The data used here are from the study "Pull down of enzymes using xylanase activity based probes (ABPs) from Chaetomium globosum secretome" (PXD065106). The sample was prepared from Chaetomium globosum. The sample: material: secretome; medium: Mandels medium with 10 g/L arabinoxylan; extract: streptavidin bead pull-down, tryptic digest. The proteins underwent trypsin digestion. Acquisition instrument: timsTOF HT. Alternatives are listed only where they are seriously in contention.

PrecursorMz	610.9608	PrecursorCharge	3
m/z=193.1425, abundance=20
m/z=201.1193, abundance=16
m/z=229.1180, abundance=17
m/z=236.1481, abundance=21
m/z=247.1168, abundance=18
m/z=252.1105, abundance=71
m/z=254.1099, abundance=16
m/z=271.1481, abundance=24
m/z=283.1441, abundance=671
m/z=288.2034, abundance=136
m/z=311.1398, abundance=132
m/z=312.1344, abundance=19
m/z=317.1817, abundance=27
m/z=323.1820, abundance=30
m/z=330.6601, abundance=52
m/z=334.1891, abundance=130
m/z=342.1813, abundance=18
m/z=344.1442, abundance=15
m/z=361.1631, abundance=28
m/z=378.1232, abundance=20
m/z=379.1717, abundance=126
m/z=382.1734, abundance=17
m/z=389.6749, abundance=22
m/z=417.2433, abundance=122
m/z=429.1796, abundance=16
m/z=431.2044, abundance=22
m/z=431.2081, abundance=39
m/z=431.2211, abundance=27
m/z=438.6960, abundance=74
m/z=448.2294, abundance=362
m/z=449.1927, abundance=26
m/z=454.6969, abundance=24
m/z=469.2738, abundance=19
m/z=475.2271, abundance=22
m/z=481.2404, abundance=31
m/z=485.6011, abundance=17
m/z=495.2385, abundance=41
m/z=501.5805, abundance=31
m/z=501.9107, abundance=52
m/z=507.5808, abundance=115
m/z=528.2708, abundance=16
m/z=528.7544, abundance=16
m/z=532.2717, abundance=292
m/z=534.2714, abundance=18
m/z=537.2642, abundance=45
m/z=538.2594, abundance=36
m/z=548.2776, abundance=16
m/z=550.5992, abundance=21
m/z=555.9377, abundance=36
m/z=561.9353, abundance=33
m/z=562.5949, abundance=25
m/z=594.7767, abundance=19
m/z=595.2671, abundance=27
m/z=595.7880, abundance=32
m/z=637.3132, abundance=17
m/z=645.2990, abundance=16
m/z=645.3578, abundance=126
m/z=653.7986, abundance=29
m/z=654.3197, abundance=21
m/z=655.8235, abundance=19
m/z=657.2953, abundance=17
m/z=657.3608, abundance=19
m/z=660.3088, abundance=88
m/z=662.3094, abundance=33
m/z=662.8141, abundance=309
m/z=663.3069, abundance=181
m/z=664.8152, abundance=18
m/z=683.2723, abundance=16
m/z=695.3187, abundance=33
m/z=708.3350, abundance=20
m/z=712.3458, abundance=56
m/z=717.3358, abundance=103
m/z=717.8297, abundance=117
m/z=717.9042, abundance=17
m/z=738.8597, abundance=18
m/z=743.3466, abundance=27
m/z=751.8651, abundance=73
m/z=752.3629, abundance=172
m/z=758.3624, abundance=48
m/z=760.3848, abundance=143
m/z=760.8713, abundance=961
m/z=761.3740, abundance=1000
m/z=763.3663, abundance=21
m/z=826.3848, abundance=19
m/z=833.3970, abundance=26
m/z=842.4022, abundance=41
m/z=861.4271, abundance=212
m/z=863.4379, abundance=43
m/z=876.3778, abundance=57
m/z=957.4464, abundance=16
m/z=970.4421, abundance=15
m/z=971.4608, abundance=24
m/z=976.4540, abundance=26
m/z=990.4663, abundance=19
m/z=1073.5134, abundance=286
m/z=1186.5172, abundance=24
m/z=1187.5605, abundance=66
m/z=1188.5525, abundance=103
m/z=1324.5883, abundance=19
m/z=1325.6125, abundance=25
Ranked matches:
  FYPVHNPDTDLDELR, 0.99
Modifications: none
Formula: C82H119N21O27
Matched intensity: 73%
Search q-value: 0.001
Taxon: Chaetomium globosum
Order not shown by the fragments: L14-R15
Matched peaks:
ion	m/z
int(DL)	229.12
int(HN)	252.11
a2	283.14
y2	288.20
b2	311.14
y5++	323.18
int(PVH)	334.19
int(DLD)	344.14
y3	417.24
y7++	431.22
int(PVHN)	448.23
y13+++	507.58
y4	532.27
y9++	537.26
y14+++	561.94
y5	645.36
y11-H2O++	653.80
int(PVHNPD)	660.31
y11++	662.81
y12++	712.35
y13-H2O++	751.87
y13-NH3++	752.36
b6	758.36
y6	760.38
y13++	760.87
y13++ M+1	761.37
y14-H2O++	833.40
y14++	842.40
y7	861.43
b8	970.44
y8	976.45
y9	1073.51
b10	1186.52
y10	1187.56